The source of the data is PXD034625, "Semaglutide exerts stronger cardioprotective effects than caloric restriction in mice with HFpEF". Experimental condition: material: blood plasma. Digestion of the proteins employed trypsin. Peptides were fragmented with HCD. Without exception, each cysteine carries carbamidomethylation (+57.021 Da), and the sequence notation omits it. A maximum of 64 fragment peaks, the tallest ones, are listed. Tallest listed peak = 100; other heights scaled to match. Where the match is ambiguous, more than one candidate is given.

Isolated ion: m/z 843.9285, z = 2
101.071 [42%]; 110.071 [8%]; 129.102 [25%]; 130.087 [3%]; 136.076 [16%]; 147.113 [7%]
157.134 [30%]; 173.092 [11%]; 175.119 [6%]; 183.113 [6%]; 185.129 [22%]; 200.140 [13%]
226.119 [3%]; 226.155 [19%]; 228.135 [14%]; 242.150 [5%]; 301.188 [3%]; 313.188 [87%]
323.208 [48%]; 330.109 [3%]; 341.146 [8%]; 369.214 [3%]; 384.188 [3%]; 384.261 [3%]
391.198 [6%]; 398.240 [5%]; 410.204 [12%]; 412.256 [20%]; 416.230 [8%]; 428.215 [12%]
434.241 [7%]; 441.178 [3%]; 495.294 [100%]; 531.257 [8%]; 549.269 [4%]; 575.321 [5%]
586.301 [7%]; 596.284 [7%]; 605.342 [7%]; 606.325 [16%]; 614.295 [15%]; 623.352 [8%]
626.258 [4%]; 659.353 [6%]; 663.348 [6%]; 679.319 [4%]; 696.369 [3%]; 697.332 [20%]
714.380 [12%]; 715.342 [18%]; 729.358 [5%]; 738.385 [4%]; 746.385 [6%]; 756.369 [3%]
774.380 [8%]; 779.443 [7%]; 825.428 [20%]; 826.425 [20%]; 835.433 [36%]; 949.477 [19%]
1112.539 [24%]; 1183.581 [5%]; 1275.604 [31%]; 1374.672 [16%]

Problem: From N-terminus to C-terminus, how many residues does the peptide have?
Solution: The peptide is 15 residues long.

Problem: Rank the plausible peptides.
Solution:
- AIQVYYNPDQPPKPG: 99%

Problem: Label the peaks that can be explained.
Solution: 101.071 -> Imm-Q | 136.076 -> Imm-Y | 157.134 -> a2+ | 173.092 -> y2+ | 185.129 -> b2+ | 200.140 -> internal-QV-CO | 226.119 -> internal-QP | 226.155 -> internal-PK | 228.135 -> internal-QV | 242.150 -> internal-IQ | 301.188 -> y3+ | 313.188 -> b3+ | 323.208 -> internal-PPK | 341.146 -> internal-PDQ | 384.261 -> a4+ | 391.198 -> internal-QVY | 398.240 -> y4+ | 412.256 -> b4+ | 441.178 -> internal-YYN | 495.294 -> y5+ | 575.321 -> b5+ | 606.325 -> y6-NH3+ | 623.352 -> y6+ | 663.348 -> internal-PDQPPK | 738.385 -> b6+ | 835.433 -> y8+ | 949.477 -> b8+ | 1112.539 -> y10+ | 1275.604 -> y11+ | 1374.672 -> y12+